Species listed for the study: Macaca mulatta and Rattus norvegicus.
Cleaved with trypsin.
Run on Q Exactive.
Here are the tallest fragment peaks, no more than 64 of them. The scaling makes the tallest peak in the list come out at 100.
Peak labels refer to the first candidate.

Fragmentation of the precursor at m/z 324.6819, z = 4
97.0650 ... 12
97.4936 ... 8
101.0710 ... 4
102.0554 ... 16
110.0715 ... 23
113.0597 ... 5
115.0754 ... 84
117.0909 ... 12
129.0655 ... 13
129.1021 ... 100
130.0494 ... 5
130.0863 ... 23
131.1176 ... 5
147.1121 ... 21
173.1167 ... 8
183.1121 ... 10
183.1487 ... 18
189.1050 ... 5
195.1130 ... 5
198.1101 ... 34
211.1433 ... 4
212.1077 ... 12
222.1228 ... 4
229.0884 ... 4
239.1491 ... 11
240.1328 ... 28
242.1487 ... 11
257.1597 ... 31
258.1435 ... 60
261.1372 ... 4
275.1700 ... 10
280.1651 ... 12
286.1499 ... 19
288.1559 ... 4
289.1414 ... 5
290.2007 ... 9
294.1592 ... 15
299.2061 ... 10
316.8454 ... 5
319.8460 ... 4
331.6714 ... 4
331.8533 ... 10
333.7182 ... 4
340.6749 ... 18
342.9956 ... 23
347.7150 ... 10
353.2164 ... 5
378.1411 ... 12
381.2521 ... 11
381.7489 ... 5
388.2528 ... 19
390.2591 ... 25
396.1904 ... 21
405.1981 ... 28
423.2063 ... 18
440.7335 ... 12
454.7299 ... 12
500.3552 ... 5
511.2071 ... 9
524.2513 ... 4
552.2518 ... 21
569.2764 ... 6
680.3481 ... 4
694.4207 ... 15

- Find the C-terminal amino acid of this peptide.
  That is lysine (K).

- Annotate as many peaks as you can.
  129.10 y1-18, 258.14 y2-17, 257.16 y2-18, 405.20 b6(2+), 110.07 H immonium, 130.09 y1-17, 552.25 b4, 147.11 y1, 396.19 b6-18(2+), 388.25 y3, 286.15 b2, 423.21 b3, 340.67 b5(2+), 102.06 E immonium, 454.73 b7(2+), 212.11 b3(2+), 275.17 y2, 680.35 b5, 524.25 a4, 331.67 b5-18(2+), 101.07 Q immonium

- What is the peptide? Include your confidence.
  1) REHEKEVLQK	confident

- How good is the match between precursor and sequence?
  The deviation from the calculated m/z of 324.6821 is -0.7 ppm.

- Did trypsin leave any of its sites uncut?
  Uncut after R1 and K5; total 2.

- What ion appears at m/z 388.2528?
  The ion at m/z 388.2528 is y3, corresponding to the last 3 residues (LQK), charge 1+.